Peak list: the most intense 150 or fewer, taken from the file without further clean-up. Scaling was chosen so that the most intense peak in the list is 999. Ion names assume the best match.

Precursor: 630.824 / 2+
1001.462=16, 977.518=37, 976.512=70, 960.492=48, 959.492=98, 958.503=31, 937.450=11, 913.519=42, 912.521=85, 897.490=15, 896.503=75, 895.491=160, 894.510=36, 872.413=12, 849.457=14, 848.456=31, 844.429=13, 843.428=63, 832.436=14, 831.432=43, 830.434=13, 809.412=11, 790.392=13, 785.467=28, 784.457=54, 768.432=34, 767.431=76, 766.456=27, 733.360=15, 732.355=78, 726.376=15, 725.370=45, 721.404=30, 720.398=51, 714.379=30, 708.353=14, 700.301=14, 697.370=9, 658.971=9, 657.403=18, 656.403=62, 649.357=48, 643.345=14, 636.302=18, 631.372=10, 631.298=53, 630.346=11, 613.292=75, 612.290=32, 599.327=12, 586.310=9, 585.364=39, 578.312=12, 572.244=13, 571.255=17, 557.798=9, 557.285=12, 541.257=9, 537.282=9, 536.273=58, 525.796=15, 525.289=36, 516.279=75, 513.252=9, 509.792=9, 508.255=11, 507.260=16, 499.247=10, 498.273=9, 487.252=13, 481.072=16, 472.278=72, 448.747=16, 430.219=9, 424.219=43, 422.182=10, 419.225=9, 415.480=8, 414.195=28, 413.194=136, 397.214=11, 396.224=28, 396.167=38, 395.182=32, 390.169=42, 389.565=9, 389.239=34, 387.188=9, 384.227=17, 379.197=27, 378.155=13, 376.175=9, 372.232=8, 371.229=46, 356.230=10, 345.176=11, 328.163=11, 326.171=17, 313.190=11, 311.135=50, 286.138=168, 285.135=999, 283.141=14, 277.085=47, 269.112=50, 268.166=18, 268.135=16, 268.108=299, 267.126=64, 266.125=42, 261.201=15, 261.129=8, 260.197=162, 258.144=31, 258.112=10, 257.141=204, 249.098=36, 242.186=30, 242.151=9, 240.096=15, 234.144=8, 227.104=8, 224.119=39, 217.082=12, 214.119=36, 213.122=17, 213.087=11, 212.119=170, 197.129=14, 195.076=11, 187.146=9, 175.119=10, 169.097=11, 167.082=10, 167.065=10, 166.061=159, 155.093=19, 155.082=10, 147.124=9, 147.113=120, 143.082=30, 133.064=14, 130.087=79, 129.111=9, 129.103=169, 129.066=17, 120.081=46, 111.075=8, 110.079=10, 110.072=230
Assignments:
147.113	y1
260.197	y2
389.239	y3
536.273	y4
649.357	y5
720.398	y6
848.456	y7
976.512	y8
557.285	y9^2
285.135	b2
413.194	b3
541.257	b4
612.290	b5
725.370	b6
872.413	b7
1001.462	b8
129.103	y1-18
130.087	y1-17
242.186	y2-18
371.229	y3-18
472.278	y4-64
585.364	y5-64
656.403	y6-64
784.457	y7-64
830.434	y7-18
831.432	y7-17
912.521	y8-64
958.503	y8-18
959.492	y8-17
525.289	y9-64^2
267.126	b2-18
395.182	b3-18
396.167	b3-17
708.353	b6-17
937.450	b8-64
257.141	a2
261.129	int(LM(ox))
266.125	int(HQ)
277.085	int(M(ox)E)
313.190	int(QAL)
328.163	int(QQA)
390.169	int(LM(ox)E)
110.072	imm H
120.081	imm F
111.075	imm H iso1
258.144	a2 iso1
261.201	y2 iso1
286.138	b2 iso1
372.232	y3-18 iso1
414.195	b3 iso1
525.796	y9-64^2 iso1
657.403	y6-64 iso1
721.404	y6 iso1
726.376	b6 iso1
785.467	y7-64 iso1
832.436	y7-17 iso1
849.457	y7 iso1
913.519	y8-64 iso1
960.492	y8-17 iso1
977.518	y8 iso1
ID: FHQQALM(ox)ELK
Reliability: confident, 99%
Theoretical neutral mass: 1259.6332 Da
Matched intensity: 61%
Bond coverage: 9 of 9
From protein: Dual specificity tyrosine-phosphorylation-regulated kinase 4 (DYRK4, Q9NR20)
Taxon: Homo sapiens
Precursor neutral mass: 1259.633 Da
Order not fixed by the main ion series: none

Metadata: Source organism: Homo sapiens. Proteins were cut into peptides with trypsin. Acquired with HCD fragmentation.